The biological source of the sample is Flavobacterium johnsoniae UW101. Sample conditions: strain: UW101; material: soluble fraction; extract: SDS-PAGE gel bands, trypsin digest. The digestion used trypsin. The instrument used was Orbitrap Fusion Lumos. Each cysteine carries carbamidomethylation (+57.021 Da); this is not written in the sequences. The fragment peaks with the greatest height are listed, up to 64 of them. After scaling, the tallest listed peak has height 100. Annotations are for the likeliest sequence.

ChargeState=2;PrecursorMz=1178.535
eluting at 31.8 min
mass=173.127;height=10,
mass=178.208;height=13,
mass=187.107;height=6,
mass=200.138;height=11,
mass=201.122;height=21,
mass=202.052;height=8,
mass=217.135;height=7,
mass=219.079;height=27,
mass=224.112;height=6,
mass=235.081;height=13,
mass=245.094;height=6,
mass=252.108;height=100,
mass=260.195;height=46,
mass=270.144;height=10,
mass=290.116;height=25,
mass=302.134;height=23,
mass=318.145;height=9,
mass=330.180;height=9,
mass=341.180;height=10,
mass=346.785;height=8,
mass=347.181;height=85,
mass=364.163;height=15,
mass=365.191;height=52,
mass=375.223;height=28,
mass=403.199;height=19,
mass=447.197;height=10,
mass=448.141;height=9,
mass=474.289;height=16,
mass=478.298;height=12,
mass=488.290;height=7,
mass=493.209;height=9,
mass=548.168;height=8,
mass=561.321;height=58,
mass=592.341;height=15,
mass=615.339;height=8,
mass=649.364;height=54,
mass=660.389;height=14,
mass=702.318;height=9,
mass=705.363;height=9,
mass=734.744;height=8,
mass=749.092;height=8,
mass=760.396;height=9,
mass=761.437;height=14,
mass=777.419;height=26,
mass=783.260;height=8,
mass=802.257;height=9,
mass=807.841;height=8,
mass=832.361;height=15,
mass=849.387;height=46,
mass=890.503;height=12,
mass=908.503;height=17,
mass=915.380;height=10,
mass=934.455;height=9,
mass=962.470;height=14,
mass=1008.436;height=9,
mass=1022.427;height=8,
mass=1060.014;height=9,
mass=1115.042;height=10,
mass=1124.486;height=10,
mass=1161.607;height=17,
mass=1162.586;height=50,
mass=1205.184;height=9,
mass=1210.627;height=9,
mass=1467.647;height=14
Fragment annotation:
260.20: y2
375.22: y3
474.29: y4
561.32: y5
660.39: y6
761.44: y7
908.50: y8
219.08: b2
318.15: b3
302.13: int. ETA
Candidate peptides:
1. AM(+15.99)VTNNTDHM(+15.99)ETAFTVSVDLK, 0.90
Calculated mass: 2355.0723 Da; Share of listed intensity explained: 22%; Neutral mass: 2355.055 Da; Order not shown by the fragments: A1-M2, T4-A13, L20-K21